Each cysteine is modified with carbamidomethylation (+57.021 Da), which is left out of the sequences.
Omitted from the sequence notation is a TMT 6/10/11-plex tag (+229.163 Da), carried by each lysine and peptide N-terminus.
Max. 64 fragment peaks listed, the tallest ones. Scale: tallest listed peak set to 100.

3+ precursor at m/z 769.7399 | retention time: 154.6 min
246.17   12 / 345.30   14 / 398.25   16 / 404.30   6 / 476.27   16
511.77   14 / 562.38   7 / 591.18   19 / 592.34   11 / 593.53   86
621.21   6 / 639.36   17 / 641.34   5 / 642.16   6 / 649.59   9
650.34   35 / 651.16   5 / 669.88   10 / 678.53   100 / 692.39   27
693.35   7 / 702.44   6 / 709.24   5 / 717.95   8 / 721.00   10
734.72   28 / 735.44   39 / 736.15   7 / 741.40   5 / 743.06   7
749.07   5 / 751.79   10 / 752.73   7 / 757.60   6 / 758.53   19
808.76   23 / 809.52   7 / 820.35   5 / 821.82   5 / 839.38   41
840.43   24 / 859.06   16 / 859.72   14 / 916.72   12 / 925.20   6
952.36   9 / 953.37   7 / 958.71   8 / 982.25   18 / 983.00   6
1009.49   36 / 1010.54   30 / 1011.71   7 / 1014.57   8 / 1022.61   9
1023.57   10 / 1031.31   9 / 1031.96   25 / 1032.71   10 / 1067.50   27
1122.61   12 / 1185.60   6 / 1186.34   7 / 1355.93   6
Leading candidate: PAGPSPASQYLGIFTDMVAR, 0.99
Mods: only the fixed ones; Elemental formula: C101[13C]4H164N25[15N]O30S; Calculated mass: 2306.1932 Da; Error: +2.0 ppm; Share of listed intensity explained: 65%; Backbone bonds with an ion: 13 of 19; Protein's organism: Paratrimastix pyriformis; Residues the ladder does not order: P1-A2, G3-S5, P6-Q9
Ion assignments:
246.17: y2
345.30: y3
398.25: b2
476.27: y4
511.77: b9++
591.18: y5
593.53: b10++
639.36: b5
650.34: b11++
678.53: b12++
692.39: y6
693.35: y6 iso1
734.72: b13++
808.76: b14++
839.38: y7
840.43: y7 iso1
859.06: b15++
916.72: b16++
952.36: y8
982.25: b17++ or y19-H2O++
1009.49: y9
1022.61: b9 or b18-H2O++
1031.96: b18++
1067.50: b19++
1122.61: y10
1185.60: b10

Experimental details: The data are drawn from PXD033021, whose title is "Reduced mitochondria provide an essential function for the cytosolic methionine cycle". Species of origin: Paratrimastix pyriformis. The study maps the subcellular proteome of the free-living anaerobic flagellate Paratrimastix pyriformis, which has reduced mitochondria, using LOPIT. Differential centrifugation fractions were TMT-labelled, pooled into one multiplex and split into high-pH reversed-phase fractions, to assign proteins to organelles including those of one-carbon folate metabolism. The sample: material: cells; tmt channels: differential centrifugation subcellular fractions (LOPIT). The proteins had been digested by trypsin. These are CID spectra acquired on Orbitrap Fusion. Low-resolution MS/MS; allow 0.5 m/z on fragment masses.